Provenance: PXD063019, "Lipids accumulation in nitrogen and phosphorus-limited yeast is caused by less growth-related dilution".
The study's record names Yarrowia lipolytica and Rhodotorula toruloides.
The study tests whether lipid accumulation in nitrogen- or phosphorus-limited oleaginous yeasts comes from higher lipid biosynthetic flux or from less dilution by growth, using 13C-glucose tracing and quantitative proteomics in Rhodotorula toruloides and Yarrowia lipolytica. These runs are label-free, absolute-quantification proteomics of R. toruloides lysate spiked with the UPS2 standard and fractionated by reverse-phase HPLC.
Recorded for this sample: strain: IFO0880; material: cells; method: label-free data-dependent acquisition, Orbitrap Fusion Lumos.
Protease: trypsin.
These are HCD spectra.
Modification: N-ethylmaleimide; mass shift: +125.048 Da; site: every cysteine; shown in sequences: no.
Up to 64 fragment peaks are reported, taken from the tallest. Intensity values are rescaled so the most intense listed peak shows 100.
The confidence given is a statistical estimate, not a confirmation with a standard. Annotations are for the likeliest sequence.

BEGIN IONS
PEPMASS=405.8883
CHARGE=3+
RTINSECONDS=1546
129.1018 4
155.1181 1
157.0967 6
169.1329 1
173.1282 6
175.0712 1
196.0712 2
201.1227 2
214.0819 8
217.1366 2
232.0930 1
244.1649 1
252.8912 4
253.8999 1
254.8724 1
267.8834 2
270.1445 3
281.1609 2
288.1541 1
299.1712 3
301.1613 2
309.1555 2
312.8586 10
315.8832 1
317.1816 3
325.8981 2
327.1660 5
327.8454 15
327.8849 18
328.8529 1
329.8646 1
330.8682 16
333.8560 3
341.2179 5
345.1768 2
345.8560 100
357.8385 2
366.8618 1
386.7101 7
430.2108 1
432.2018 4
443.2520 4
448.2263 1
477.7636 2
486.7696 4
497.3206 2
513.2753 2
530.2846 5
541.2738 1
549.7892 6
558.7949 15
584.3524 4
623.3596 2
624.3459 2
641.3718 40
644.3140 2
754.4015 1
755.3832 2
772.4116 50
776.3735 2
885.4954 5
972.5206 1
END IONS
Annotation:
129.10  a2
157.10  b2
173.13  internal SI-CO
175.07  internal SS
201.12  internal SI
214.08  internal GSS-H2O
232.09  internal GSS
244.16  y2
270.14  internal SSI-H2O
288.15  internal SSI
301.16  internal GSR
341.22  y3
345.18  internal GSSI
386.71  y7++
432.20  internal MGSR
443.25  y8++
477.76  y9-H2O++
486.77  y9++
497.32  y4
530.28  y10++
549.79  y11-H2O++
558.79  y11++
584.35  y5
623.36  y6-H2O
624.35  y6-NH3
641.37  y6
754.40  y7-H2O
755.38  y7-NH3
772.41  y7
885.50  y8
972.52  y9
Candidate sequences: {"VGSSIMGSRPPK": 0.99}
Mods: none | Calculated monoisotopic mass: 1214.6441 Da | Precursor mass error: -0.9 ppm | Share of listed intensity explained: 49% | Backbone bonds with an ion: 10 of 11 | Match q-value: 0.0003 | Stretches of unproven order: P11-K12